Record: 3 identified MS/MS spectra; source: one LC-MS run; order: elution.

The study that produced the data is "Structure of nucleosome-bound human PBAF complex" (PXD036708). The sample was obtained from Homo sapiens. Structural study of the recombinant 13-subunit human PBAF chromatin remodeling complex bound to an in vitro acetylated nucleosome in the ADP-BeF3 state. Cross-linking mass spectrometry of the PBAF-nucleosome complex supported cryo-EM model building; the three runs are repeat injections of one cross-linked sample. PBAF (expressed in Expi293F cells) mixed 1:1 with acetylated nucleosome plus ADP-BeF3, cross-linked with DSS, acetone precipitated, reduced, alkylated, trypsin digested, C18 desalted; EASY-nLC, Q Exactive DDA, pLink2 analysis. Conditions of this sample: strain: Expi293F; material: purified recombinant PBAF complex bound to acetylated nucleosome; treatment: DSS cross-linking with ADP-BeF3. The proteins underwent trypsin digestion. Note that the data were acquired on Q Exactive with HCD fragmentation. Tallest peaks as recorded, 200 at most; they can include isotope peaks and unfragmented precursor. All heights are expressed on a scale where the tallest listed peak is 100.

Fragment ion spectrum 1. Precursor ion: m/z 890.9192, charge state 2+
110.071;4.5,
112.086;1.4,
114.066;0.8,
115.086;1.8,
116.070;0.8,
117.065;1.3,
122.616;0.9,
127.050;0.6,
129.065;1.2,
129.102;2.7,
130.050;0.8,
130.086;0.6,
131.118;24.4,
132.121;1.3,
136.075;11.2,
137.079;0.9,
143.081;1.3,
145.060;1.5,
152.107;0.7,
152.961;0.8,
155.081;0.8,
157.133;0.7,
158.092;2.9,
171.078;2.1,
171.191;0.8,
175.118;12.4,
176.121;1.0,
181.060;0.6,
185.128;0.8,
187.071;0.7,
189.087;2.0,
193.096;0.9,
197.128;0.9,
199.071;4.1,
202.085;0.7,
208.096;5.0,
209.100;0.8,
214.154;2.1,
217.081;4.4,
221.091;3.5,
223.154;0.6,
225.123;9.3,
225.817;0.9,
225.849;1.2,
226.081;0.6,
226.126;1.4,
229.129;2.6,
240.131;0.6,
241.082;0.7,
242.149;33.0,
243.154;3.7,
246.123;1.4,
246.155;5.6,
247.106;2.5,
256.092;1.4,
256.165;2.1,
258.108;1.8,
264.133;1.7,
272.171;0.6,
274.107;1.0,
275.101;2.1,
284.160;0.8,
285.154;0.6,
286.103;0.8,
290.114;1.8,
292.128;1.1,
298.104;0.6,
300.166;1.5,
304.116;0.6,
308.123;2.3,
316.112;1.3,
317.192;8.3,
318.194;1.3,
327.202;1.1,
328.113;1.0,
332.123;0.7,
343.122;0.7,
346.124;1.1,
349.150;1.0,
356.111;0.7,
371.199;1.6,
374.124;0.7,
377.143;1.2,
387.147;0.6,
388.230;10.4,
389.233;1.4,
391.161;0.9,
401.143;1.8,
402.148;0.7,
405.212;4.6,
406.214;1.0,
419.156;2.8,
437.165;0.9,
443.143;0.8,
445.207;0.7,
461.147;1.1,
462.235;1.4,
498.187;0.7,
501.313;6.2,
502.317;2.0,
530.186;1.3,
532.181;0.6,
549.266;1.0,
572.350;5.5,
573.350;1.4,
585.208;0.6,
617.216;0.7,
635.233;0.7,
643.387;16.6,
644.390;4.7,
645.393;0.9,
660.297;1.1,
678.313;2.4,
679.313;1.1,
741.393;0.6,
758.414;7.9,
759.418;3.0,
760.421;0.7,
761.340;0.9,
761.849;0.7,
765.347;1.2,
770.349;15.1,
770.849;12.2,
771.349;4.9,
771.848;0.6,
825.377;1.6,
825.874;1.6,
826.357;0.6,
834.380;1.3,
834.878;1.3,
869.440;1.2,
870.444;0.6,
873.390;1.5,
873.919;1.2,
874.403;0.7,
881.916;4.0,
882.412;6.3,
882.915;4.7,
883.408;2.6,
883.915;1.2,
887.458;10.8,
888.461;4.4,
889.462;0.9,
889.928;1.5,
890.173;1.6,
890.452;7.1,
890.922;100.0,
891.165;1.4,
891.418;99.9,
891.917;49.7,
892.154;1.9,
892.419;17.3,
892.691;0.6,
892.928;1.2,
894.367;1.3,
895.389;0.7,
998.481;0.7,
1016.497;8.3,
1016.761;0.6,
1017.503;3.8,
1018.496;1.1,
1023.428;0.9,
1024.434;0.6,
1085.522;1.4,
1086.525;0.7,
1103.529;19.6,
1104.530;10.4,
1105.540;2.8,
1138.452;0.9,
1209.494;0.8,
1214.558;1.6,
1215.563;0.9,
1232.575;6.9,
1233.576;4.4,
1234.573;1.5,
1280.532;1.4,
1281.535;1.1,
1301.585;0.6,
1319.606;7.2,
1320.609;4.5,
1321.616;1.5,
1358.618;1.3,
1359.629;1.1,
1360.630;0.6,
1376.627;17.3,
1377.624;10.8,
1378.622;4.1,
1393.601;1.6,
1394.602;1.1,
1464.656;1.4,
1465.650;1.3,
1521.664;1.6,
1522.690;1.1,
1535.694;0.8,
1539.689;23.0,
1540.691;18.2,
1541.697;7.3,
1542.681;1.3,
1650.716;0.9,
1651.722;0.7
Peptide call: LQYGSESEEDAALAAAR (0.99)
Molecular formula: C74H117N21O30 | Precursor error: -2.1 ppm | Intensity explained: 86%
Fragment matches: 112.086 = immonium R-NH3, 115.086 = internal-AA-CO, 117.065 = internal-GS-CO, 127.050 = internal-GS-H2O, 136.075 = immonium Y, 137.079 = immonium Y M+1, 143.081 = internal-AA, 145.060 = internal-GS, 157.133 = internal-AL-CO, 158.092 = y1-NH3, 175.118 = y1, 176.121 = y1 M+1, 185.128 = internal-AL, 187.071 = internal-DA, 189.087 = internal-SE-CO, 193.096 = internal-YG-CO, 199.071 = internal-SE-H2O, 214.154 = a2, 217.081 = internal-SE, 221.091 = internal-YG, 225.123 = b2-NH3, 229.129 = y2-NH3, 242.149 = b2, 243.154 = b2 M+1, 246.155 = y2, 256.165 = internal-AAL, 258.108 = internal-DAA, 264.133 = internal-QY-CO, 286.103 = internal-SES-H2O, 290.114 = internal-YGS-H2O, 292.128 = internal-QY, 298.104 = internal-EDA-H2O, 300.166 = y3-NH3, 304.116 = internal-SES, 308.123 = internal-YGS, 316.112 = internal-EDA, 317.192 = y3, 318.194 = y3 M+1, 327.202 = internal-AALA, 328.113 = internal-ESE-H2O, 346.124 = internal-ESE, 349.150 = internal-QYG, 371.199 = y4-NH3, 388.230 = y4, 389.233 = y4 M+1, 405.212 = b3, 406.214 = b3 M+1, 437.165 = internal-YGSE, 445.207 = b4-NH3, 461.147 = internal-SEED, 462.235 = b4, 501.313 = y5, 502.317 = y5 M+1, 549.266 = b5, 572.350 = y6, 573.350 = y6 M+1, 643.387 = y7, 644.390 = y7 M+1, 645.393 = y7 M+2, 678.313 = b6, 679.313 = b6 M+1, 741.393 = y8-NH3, 758.414 = y8, 759.418 = y8 M+1, 760.421 = y8 M+2, 761.340 = y15-H2O^2, 765.347 = b7, 770.349 = y15^2, 770.849 = y15^2 M+1, 771.349 = y15^2 M+2, 771.848 = y15^2 M+3, 825.377 = y16-H2O^2, 825.874 = y16-H2O^2 M+1, 834.380 = y16^2, 834.878 = y16^2 M+1, 869.440 = y9-H2O, 870.444 = y9-H2O M+1, 881.916 = p-H2O^2, 882.412 = p-NH3^2, 882.915 = p-NH3^2 M+1, 887.458 = y9, 888.461 = y9 M+1, 889.462 = y9 M+2, 890.922 = p^2, 891.418 = p^2 M+1, 891.917 = p^2 M+2, 892.419 = p^2 M+3, 998.481 = y10-H2O, 1016.497 = y10, 1017.503 = y10 M+1, 1023.428 = b9, 1024.434 = b9 M+1, 1085.522 = y11-H2O, 1086.525 = y11-H2O M+1, 1103.529 = y11, 1104.530 = y11 M+1, 1105.540 = y11 M+2, 1138.452 = b10, 1209.494 = b11, 1214.558 = y12-H2O, 1215.563 = y12-H2O M+1, 1232.575 = y12, 1233.576 = y12 M+1, 1234.573 = y12 M+2, 1280.532 = b12, 1281.535 = b12 M+1, 1301.585 = y13-H2O, 1319.606 = y13, 1320.609 = y13 M+1, 1321.616 = y13 M+2, 1358.618 = y14-H2O, 1359.629 = y14-H2O M+1, 1360.630 = y14-H2O M+2, 1376.627 = y14, 1377.624 = y14 M+1, 1378.622 = y14 M+2, 1393.601 = b13, 1394.602 = b13 M+1, 1464.656 = b14, 1465.650 = b14 M+1, 1535.694 = b15, 1539.689 = y15, 1540.691 = y15 M+1, 1541.697 = y15 M+2, 1650.716 = y16-NH3, 1651.722 = y16-NH3 M+1

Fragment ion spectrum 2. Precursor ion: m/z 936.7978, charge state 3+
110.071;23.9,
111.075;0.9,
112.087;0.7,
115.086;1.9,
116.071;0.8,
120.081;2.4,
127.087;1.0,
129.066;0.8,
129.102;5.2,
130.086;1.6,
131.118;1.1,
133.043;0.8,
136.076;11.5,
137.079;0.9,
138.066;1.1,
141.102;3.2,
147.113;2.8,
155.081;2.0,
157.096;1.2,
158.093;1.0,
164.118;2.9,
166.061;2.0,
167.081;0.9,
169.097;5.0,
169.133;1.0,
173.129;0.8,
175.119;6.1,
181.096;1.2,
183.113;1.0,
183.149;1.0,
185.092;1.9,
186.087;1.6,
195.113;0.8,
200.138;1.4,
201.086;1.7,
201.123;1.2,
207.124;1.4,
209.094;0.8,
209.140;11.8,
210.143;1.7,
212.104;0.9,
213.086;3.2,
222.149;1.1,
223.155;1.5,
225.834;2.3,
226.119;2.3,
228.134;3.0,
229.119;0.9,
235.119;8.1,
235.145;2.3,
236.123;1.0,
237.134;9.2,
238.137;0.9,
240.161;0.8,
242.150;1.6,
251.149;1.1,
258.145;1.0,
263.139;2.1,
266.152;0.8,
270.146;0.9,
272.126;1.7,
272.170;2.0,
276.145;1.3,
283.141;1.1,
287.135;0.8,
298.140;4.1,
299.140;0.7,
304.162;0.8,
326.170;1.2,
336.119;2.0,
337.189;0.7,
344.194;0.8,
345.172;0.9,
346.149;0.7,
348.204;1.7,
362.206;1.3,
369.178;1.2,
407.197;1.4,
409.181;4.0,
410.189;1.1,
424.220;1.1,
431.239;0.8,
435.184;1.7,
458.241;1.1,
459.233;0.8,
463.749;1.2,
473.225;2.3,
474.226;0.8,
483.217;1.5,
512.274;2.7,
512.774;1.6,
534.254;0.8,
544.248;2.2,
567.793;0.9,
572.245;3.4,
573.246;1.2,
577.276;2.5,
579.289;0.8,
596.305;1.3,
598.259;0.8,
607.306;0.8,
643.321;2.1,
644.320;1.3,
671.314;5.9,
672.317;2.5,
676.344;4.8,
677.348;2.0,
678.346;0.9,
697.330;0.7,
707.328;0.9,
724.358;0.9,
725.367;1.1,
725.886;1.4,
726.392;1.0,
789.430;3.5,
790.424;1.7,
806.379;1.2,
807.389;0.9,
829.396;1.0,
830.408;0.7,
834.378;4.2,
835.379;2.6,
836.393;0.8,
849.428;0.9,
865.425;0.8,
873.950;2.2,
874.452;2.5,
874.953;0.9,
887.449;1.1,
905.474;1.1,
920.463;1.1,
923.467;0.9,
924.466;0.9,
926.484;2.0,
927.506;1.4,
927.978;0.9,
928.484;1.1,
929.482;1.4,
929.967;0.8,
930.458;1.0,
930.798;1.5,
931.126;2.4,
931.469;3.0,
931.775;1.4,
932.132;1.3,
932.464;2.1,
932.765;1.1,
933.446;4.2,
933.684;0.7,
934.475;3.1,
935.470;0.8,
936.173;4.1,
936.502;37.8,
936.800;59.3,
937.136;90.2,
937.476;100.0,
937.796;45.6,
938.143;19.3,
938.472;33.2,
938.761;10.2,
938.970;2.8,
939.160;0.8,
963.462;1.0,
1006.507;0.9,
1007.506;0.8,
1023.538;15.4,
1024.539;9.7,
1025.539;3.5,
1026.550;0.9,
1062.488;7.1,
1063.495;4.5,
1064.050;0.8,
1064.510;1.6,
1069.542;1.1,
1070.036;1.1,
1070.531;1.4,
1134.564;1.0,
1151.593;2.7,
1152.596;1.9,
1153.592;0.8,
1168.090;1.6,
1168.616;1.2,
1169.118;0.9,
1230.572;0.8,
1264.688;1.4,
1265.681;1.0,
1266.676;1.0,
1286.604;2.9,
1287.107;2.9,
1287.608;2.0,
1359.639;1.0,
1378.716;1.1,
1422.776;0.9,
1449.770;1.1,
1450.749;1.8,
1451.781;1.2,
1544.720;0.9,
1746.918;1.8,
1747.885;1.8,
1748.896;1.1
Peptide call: HVGDYVYVEPAEANLQPHIVC[Carbamidomethyl]IER (0.99)
Molecular formula: C125H190N34O38S | Precursor error: +0.5 ppm | Intensity explained: 65%
Fragment matches: 110.071 = immonium H, 111.075 = immonium H M+1, 112.087 = immonium R-NH3, 129.102 = internal-VG-CO, 133.043 = immonium C(cam), 136.076 = immonium Y, 137.079 = immonium Y M+1, 141.102 = internal-PA-CO, 157.096 = internal-VG, 158.093 = y1-NH3, 169.097 = internal-PA, 175.119 = y1, 186.087 = internal-AN, 200.138 = internal-NL-CO, 201.086 = internal-AE, 201.123 = internal-VE-CO, 207.124 = internal-PH-CO, 209.140 = a2, 210.143 = a2 M+1, 223.155 = internal-HI-CO, 226.119 = internal-QP, 228.134 = internal-NL, 229.119 = internal-VE, 235.119 = internal-PH, 235.145 = internal-YV-CO, 236.123 = internal-PH M+1, 237.134 = b2, 238.137 = b2 M+1, 242.150 = internal-LQ, 251.149 = internal-HI, 263.139 = internal-YV, 272.126 = internal-VGD, 276.145 = b3-H2O, 287.135 = y2-NH3, 298.140 = internal-EPA, 299.140 = internal-EPA M+1, 304.162 = y2, 326.170 = internal-VEP, 336.119 = internal-GDY, 348.204 = internal-PHI, 362.206 = internal-VYV, 369.178 = internal-PAEA, 409.181 = b4, 435.184 = internal-VGDY, 463.749 = y7^2, 483.217 = internal-PAEAN, 512.274 = y8^2, 512.774 = y8^2 M+1, 544.248 = a5, 567.793 = y9-NH3^2, 572.245 = b5, 573.246 = b5 M+1, 577.276 = y4, 596.305 = internal-PAEANL, 607.306 = internal-PHIVC[Carbamidomethyl], 643.321 = a6, 644.320 = a6 M+1, 671.314 = b6, 672.317 = b6 M+1, 676.344 = y5, 677.348 = y5 M+1, 678.346 = y5 M+2, 789.430 = y6, 806.379 = a7, 807.389 = a7 M+1, 829.396 = b15^2, 834.378 = b7, 835.379 = b7 M+1, 873.950 = y15^2, 874.452 = y15^2 M+1, 874.953 = y15^2 M+2, 926.484 = y7, 929.967 = y16-NH3^2, 933.446 = b8, 936.800 = p^3, 937.136 = p^3 M+1, 937.476 = p^3 M+2, 1006.507 = y8-NH3, 1007.506 = y8-NH3 M+1, 1023.538 = y8, 1024.539 = y8 M+1, 1025.539 = y8 M+2, 1026.550 = y8 M+3, 1062.488 = b9, 1063.495 = b9 M+1, 1069.542 = y18^2, 1070.036 = y18^2 M+1, 1070.531 = y18^2 M+2, 1134.564 = y9-NH3, 1151.593 = y9, 1152.596 = y9 M+1, 1153.592 = y9 M+2, 1230.572 = b11, 1264.688 = y10, 1265.681 = y10 M+1, 1266.676 = y10 M+2, 1378.716 = y11, 1449.770 = y12, 1544.720 = b14

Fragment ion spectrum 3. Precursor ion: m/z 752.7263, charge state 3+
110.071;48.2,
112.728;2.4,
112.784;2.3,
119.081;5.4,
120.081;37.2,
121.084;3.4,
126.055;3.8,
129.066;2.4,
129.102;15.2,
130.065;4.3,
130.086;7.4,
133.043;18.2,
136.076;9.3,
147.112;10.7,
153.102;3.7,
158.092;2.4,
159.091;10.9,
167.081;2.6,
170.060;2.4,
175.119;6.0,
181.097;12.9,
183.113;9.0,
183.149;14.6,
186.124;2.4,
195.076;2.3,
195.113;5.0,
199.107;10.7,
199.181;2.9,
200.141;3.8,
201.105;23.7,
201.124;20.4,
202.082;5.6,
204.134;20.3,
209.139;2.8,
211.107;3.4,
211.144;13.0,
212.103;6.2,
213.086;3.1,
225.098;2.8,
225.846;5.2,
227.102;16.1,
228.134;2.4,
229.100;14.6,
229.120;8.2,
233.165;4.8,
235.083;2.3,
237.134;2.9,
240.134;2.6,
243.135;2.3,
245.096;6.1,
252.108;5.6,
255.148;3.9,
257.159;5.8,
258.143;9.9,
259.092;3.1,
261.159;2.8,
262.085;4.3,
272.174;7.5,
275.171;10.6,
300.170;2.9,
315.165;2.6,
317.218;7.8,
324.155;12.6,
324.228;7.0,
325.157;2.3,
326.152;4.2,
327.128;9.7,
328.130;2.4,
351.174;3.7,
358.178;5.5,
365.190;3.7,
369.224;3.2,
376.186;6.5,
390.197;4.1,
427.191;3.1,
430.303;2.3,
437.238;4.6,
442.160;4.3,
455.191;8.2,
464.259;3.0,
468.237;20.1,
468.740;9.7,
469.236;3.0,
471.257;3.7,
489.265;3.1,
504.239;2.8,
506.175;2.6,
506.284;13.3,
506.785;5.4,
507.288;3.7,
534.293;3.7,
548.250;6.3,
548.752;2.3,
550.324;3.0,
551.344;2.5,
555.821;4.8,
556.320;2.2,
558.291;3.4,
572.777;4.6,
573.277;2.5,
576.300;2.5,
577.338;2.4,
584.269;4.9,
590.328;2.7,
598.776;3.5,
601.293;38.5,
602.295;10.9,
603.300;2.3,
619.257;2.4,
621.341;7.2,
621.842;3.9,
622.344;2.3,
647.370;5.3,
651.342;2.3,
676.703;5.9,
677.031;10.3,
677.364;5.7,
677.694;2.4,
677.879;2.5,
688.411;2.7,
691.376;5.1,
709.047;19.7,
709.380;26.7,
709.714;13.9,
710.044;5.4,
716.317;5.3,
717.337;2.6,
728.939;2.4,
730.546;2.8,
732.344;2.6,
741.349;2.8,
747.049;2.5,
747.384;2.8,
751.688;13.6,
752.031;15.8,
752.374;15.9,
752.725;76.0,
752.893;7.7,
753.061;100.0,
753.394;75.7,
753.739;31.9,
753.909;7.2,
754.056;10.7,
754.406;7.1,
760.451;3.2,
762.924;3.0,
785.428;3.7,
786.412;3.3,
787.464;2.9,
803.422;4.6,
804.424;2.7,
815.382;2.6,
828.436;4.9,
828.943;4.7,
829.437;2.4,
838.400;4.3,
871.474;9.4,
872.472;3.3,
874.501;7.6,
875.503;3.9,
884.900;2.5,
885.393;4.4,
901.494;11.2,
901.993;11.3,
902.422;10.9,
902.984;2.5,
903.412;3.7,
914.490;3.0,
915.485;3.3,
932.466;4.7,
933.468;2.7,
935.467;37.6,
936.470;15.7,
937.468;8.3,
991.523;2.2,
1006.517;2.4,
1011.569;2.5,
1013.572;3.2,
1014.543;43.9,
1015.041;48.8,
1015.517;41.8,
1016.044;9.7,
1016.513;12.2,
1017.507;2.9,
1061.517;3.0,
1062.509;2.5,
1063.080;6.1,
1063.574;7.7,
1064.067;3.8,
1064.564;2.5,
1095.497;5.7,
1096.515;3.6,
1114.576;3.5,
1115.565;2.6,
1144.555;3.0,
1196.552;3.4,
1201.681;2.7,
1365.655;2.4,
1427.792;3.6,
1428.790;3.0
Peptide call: MPPEPIIINHVISVDPNDQK (0.99)
Molecular formula: C100H162N26O31S | Precursor error: -2.2 ppm | Intensity explained: 51%
Fragment matches: 110.071 = immonium H, 129.102 = y1-H2O, 130.086 = y1-NH3, 147.112 = y1, 201.105 = a2, 229.100 = b2, 257.159 = y2-H2O, 258.143 = y2-NH3, 275.171 = y2, 324.155 = internal-PPE, 324.228 = internal-PII, 325.157 = internal-PPE M+1, 326.152 = b3, 327.128 = internal-DPN, 328.130 = internal-DPN M+1, 351.174 = internal-NHV, 365.190 = internal-INH, 390.197 = y3, 437.238 = internal-PEPI, 455.191 = b4, 464.259 = internal-INHV, 504.239 = y4, 534.293 = internal-PPEPI, 550.324 = internal-PEPII, 584.269 = y5-NH3, 601.293 = y5, 602.295 = y5 M+1, 603.300 = y5 M+2, 621.341 = b11^2, 621.842 = b11^2 M+1, 622.344 = b11^2 M+2, 647.370 = internal-PPEPII, 677.879 = b12^2, 688.411 = internal-PIIINH, 709.047 = y19^3, 709.380 = y19^3 M+1, 709.714 = y19^3 M+2, 710.044 = y19^3 M+3, 716.317 = y6, 747.049 = p-NH3^3, 747.384 = p-NH3^3 M+1, 752.725 = p^3, 753.061 = p^3 M+1, 753.394 = p^3 M+2, 815.382 = y7, 828.436 = b15^2, 828.943 = b15^2 M+1, 829.437 = b15^2 M+2, 885.393 = y8-NH3, 901.494 = y16^2, 901.993 = y16^2 M+1, 902.422 = y8, 1014.543 = y18^2, 1015.041 = y18^2 M+1, 1015.517 = y9, 1016.513 = y9 M+1, 1063.080 = y19^2, 1063.574 = y19^2 M+1, 1064.067 = y19^2 M+2, 1064.564 = y19^2 M+3, 1114.576 = y10, 1365.655 = y12